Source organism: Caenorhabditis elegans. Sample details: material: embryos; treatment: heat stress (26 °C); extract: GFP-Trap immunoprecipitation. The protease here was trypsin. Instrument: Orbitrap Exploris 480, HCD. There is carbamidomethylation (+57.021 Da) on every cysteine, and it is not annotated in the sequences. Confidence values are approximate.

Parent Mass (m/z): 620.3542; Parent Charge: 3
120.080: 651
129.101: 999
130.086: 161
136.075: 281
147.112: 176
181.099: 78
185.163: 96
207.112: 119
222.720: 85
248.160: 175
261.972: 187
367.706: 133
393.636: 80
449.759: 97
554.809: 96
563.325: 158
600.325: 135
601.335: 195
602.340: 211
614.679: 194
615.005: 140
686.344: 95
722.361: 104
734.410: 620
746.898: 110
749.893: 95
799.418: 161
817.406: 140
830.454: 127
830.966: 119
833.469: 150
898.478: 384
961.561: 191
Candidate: KAELDEIVKVPEFITK
Probability correct: 0.99
Elemental formula: C86H143N19O26
Error: -2.4 ppm
Matched intensity: 68%
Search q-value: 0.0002
Protein: Exosome complex component 10 homolog (crn-3, G5EBX6)
Location: 128-143
Species: Caenorhabditis elegans
Neutral mass: 1858.041 Da
Order not shown by the fragments: K1-A2, E3-E6, P11-F13
Assigned peaks:
120.080,imm(F)
129.101,y1-H2O
130.086,y1-NH3
147.112,y1
248.160,y2
367.706,y6^2
554.809,b10-NH3^2
563.325,b10^2
614.679,precursor-NH3^3
686.344,b6
734.410,y6
749.893,b13^2
799.418,b7
830.454,y14^2
833.469,y7
898.478,b8
961.561,y8